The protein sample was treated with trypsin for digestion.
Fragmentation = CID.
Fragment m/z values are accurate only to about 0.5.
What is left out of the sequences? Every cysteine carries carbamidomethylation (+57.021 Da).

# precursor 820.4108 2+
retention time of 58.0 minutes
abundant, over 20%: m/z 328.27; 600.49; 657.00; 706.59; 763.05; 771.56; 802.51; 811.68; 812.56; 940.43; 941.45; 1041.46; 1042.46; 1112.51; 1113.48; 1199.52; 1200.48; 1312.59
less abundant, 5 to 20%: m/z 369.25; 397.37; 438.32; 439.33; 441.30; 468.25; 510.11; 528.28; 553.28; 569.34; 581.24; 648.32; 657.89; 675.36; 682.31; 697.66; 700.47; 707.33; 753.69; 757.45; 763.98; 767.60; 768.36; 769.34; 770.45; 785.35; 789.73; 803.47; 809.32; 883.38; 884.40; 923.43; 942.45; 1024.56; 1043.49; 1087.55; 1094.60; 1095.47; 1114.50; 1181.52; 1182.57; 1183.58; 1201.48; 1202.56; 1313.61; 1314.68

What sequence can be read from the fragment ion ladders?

Given a precursor m/z of 820.4108 and a charge of 2+, the neutral mass equals 1638.807 Da.

y ions, from the C-terminus, starting at water plus a proton (19.018):
y? 438.32: +419.30 = unidentified residues
y? 553.28: +114.96 = D
y? 682.31: +129.03 = E
y? 769.34: +87.03 = S
y? 883.38: +114.04 = N
y? 940.43: +57.05 = G
y? 1041.46: +101.03 = T
y? 1112.51: +71.05 = A
y? 1199.52: +87.01 = S
y? 1312.59: +113.07 = L/I
From the final y ion to the whole peptide (MH+): 327.22 = unidentified residues

Here is the b series, read from the N-terminus and starting from a proton (1.007):
b? 328.27: +327.26 = unidentified residues
b? 441.30: +113.03 = L/I
b? 528.28: +86.98 = S
b? 700.47: +172.19 = a gap, perhaps A + T, or D + G
b? 757.45: +56.98 = G
b? 1087.55: +330.10 = unidentified residues
b? 1202.56: +115.01 = D
Last b -> MH+ - H2O (whole peptide): 419.24 = unidentified residues

What the steps support is <327.26>LSATGNSED<419.30>; they leave the rest open. Mass does not tell L from I, so L stands for either.

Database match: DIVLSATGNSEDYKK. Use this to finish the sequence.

Gap 327.26 -> DIV (327.179)
Gap 419.30 -> YKK (419.253)
The peptide's calculated mass is 1638.810 Da.

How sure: confident
Interpreted peaks: 438.32 is y3+ | 553.28 is y4+ | 682.31 is y5+ | 769.34 is y6+ | 883.38 is y7+ | 940.43 is y8+ | 1041.46 is y9+ | 1112.51 is y10+ | 1199.52 is y11+ | 600.49 is y11++ | 1312.59 is y12+ | 657.00 is y12++ | 706.59 is y13++ | 763.05 is y14++ | 328.27 is b3+ | 441.30 is b4+ | 528.28 is b5+ | 700.47 is b7+ | 757.45 is b8+ | 1087.55 is b11+ | 1202.56 is b12+ | 923.43 is y8-NH3+ | 1024.56 is y9-NH3+ | 1094.60 is y10-H2O+ | 1095.47 is y10-NH3+ | 1181.52 is y11-H2O+ | 1182.57 is y11-NH3+ | 581.24 is b6-H2O+ | 811.68 is p-H2O++ | 439.33 is y3+ iso1 | 770.45 is y6+ iso1 | 884.40 is y7+ iso1 | 941.45 is y8+ iso1 | 1042.46 is y9+ iso1 | 1113.48 is y10+ iso1 | 1200.48 is y11+ iso1 | 1313.61 is y12+ iso1